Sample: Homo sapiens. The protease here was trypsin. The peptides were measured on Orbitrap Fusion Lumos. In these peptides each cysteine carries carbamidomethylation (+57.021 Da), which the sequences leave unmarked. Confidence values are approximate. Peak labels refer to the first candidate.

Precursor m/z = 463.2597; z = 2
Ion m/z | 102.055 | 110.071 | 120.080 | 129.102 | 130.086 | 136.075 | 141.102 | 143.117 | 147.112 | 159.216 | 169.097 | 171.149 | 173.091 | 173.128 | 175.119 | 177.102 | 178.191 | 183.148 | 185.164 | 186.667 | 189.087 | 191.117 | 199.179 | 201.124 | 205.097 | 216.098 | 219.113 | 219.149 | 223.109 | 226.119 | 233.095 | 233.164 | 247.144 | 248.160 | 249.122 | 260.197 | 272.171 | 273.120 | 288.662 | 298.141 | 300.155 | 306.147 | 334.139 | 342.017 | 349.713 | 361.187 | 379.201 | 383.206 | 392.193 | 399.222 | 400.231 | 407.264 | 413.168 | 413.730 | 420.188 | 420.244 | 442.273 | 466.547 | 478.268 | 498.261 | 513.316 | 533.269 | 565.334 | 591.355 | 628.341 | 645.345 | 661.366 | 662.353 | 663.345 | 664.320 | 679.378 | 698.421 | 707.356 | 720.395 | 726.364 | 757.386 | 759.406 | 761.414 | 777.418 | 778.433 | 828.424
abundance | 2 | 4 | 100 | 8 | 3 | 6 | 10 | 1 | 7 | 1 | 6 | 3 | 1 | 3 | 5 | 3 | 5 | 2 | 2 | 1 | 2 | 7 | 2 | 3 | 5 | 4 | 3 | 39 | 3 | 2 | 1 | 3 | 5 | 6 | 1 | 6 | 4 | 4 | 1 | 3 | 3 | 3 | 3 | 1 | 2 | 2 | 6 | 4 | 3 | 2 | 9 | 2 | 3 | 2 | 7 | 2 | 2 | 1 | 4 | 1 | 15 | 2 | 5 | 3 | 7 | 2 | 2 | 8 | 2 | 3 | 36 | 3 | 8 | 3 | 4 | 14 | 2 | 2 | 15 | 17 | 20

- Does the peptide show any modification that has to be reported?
  No, there is none to report.

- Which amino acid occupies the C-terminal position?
  K, lysine.

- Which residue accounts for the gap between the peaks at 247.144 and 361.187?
  The gap is 114.043, which matches asparagine (N), residue mass 114.043.

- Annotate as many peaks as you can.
  147.112 [y1] | 260.197 [y2] | 407.264 [y3] | 565.334 [y5] | 679.378 [y6] | 247.144 [b2] | 361.187 [b3] | 129.102 [y1-H2O] | 130.086 [y1-NH3] | 661.366 [y6-H2O] | 662.353 [y6-NH3] | 761.414 [y7-NH3] | 219.149 [a2] | 177.102 [internal-GF-CO] | 205.097 [internal-GF] | 216.098 [internal-NT] | 273.120 [internal-NTG] | 306.147 [internal-TGF] | 420.188 [internal-NTGF] | 120.080 [immonium F]

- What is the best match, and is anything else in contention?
  FVNTGFIK (0.99)

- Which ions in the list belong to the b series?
  b2 and b3.

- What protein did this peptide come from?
  Estradiol 17-beta-dehydrogenase 11 (HSD17B11, Q8NBQ5), residues 220 to 227.

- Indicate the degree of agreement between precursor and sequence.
  Calc. m/z 463.2607, error -2.2 ppm.

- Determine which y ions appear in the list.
  y1, y2, y3, y5 and y6.